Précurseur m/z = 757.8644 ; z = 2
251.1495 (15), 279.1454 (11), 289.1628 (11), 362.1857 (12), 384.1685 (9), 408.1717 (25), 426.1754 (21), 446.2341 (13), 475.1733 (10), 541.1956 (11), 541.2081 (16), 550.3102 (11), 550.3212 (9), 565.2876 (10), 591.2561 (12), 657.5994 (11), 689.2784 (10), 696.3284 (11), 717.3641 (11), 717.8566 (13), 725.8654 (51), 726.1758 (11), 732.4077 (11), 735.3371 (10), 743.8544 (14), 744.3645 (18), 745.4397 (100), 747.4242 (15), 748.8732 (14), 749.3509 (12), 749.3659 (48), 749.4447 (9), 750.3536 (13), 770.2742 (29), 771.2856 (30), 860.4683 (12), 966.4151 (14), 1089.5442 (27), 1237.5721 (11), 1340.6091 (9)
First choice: [Formyl]-HIM[Oxidation]DNDPVLFNR - 0.80 / anything else - 0.20
Measured neutral mass: 1513.714 Da
Ion assignments:
mz,ion
251.15,a(2)
279.15,b(2)
289.16,y(2)
362.19,b(3)-64
408.17,b(3)-18
426.18,b(3)
541.21,b(4)
591.26,b(5)-64
725.87,prec-64(2+)
745.44,y(6)
749.35,prec-17(2+)
770.27,b(6)
860.47,y(7)
966.42,b(8)
1089.54,y(9)
1340.61,b(11)

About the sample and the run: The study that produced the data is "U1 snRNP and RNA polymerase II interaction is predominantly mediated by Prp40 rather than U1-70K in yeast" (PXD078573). The sample was prepared from Saccharomyces cerevisiae. Pol II–Prp40 FF4-6 crosslinked with DSSO or SDA (UV), reduced, alkylated, Lys-C/Arg-C digested; SEC enrichment of crosslinked peptides, pooled fractions desalted; nanoElute C18 90 min gradient, timsTOF SCP positive-mode PASEF. The sample: material: purified pol II–Prp40 FF4-6 complex; extract: size-exclusion enriched crosslinked peptides. Spectra were acquired on timsTOF SCP.